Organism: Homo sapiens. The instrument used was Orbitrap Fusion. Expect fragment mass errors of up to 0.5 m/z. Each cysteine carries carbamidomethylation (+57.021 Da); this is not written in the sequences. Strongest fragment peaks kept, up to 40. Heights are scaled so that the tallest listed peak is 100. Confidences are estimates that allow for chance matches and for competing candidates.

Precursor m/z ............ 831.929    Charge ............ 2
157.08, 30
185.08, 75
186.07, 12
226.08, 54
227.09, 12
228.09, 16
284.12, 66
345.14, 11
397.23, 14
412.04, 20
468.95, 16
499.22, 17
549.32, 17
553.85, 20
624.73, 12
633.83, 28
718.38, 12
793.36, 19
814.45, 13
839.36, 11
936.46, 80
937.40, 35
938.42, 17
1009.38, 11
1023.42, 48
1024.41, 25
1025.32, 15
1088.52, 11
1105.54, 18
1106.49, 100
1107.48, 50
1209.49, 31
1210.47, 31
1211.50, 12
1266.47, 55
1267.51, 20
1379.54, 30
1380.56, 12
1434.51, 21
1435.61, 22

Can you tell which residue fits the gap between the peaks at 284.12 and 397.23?
Peak-to-peak difference 113.11; matches leucine or isoleucine (L/I), residue mass 113.08.

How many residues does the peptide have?
14 residues in total.

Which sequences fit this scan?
{"AIVICPTDEDLK[+8.0142]DR[+10.0083]": 0.99}

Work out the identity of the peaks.
a2 (157.08) | y1 or b2 (185.08) | b3 (284.12) | b4 (397.23) | y4 (549.32) | y9++ (553.85) | y10-H2O++ (624.73) | y10++ (633.83) | y6 (793.36) | y8 (1009.38) | y9-H2O (1088.52) | y9 (1106.49) | y9 13C (1107.48) | b11-H2O (1209.49) | y10 (1266.47) | y10 13C (1267.51) | y11 (1379.54) | y11 13C (1380.56)